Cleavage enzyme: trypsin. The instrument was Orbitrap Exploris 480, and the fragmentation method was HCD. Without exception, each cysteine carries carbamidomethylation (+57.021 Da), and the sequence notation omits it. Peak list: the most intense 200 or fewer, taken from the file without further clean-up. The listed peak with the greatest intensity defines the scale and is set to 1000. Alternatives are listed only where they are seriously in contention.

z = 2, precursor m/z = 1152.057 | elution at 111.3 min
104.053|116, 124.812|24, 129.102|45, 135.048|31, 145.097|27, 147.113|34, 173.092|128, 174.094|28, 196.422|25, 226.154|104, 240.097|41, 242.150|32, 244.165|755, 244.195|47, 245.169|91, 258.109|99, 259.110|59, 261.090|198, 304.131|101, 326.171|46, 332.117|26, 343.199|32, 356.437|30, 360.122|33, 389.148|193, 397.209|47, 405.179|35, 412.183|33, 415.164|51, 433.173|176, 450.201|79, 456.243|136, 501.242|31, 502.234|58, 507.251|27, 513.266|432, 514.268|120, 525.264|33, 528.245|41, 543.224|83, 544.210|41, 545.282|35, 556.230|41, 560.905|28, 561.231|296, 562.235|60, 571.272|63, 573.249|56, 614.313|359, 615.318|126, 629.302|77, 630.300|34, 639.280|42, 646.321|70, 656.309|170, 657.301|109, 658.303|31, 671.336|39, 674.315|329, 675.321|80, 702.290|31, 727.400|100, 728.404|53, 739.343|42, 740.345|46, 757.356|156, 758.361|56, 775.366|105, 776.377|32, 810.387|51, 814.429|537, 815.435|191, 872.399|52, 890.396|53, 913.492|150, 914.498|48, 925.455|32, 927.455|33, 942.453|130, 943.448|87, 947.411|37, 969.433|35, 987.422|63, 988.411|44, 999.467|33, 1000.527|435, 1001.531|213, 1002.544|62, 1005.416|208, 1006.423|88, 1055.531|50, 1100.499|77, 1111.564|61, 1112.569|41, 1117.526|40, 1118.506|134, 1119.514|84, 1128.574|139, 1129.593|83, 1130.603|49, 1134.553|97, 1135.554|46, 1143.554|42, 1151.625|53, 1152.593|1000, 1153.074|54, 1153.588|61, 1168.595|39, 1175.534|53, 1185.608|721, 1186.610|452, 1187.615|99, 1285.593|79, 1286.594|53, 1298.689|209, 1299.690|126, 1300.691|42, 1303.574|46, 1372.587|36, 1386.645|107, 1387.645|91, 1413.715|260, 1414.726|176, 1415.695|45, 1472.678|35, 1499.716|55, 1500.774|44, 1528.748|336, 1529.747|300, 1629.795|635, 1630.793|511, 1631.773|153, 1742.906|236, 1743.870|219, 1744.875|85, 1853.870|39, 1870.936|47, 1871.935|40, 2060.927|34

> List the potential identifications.
TAMEQLTDDLGQSVSLTGPDPK [near certain, 99%]

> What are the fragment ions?
244.165  y_2
1185.608  y_12
1629.795  y_16
814.429  y_8
1630.793  y_16 13C
1186.610  y_12 13C
1000.527  y_10
513.266  y_5
614.313  y_6
1528.748  y_15
674.315  b_6
1529.747  y_15 13C
561.231  b_5
1413.715  y_14
1001.531  y_10 13C
1298.689  y_13
1005.416  b_9
261.090  int(ME)
389.148  int(MEQ)
815.435  y_8 13C
1414.726  y_14 13C
433.173  b_4
656.309  b_6-H2O
757.356  b_7-H2O
913.492  y_9
1128.574  y_11
456.243  y_4
1118.506  b_10
173.092  b_2
615.318  y_6 13C
1299.690  y_13 13C
514.268  y_5 13C
104.053  immonium M
775.366  b_7
226.154  y_2-H2O
304.131  b_3
727.400  y_7
258.109  int(EQ)
1187.615  y_12 13C2
245.169  y_2 13C
1006.423  b_9 13C
1119.514  b_10 13C
543.224  b_5-H2O
675.321  b_6 13C
1100.499  b_10-H2O
646.321  a_6
1111.564  y_11-NH3
562.235  b_5 13C
502.234  int(MEQL)
758.361  b_7-H2O 13C
890.396  b_8
728.404  y_7 13C
1175.534  b_11
415.164  b_4-H2O
914.498  y_9 13C
1870.936  y_18
1303.574  b_12
129.102  y_1-H2O
1300.691  y_13 13C2
1143.554  prec-NH3^2
240.097  int(EQ-H2O)
544.210  b_5-NH3
1112.569  y_11-NH3 13C
1871.935  y_18 13C
1168.595  y_12-NH3
1372.587  b_13-H2O
405.179  a_4
147.113  y_1
927.455  y_18-NH3^2
242.150  int(QL)
343.199  int(QLT)
174.094  b_2 13C
145.097  a_2

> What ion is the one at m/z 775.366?
The annotation at m/z 775.366 is b_7, which stands for the first 7 residues (TAMEQLT), charge 1+.

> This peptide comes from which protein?
Uncharacterized protein (RL0890, Q1MKW7, Rhizobium johnstonii), residues 79 to 100; it is shared, with other genes numbering 14.

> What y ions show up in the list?
y1, y2, y4, y5, y6, y7, y8, y9, y10, y11, y12, y13, y14, y15, y16 and y18.